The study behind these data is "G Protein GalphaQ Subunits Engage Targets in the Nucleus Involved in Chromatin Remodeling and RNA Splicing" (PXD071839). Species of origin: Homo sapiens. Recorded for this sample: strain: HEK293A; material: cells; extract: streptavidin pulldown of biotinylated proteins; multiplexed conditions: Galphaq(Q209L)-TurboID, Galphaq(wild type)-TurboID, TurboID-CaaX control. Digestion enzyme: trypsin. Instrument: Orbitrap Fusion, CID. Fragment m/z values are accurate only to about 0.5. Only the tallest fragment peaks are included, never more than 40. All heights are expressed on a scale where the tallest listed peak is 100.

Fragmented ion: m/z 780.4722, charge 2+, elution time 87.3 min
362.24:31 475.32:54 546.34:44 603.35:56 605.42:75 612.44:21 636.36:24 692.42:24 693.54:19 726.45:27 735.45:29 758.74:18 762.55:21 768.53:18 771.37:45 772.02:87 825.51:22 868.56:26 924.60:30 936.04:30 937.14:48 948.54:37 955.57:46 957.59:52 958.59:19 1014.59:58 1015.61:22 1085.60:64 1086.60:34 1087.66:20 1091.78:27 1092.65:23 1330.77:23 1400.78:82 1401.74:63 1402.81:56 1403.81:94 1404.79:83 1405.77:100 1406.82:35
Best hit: [TMTpro]-GLAGPPASPGK[TMTpro]
Conf.: 0.99
Calculated mass: 1558.9328 Da
Error: -1.9 ppm
Backbone bonds with an ion: 6 of 10
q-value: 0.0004
Protein: NHS-like protein 3 (NHSL3, Q9P206)
Species: Homo sapiens
Measured neutral mass: 1558.930 Da
Order not fixed by the main ion series: P5-A7, P9-K11
Explained peaks: b1 362.24, b2 475.32, b3 546.34, b4 603.35, y3 605.42, y4 692.42, precursor-H2O(2+) 771.37, b7 868.56, b8 955.57, y7 957.59, y7+i 958.59, y8 1014.59, y8+i 1015.61, y9 1085.60, y9+i 1086.60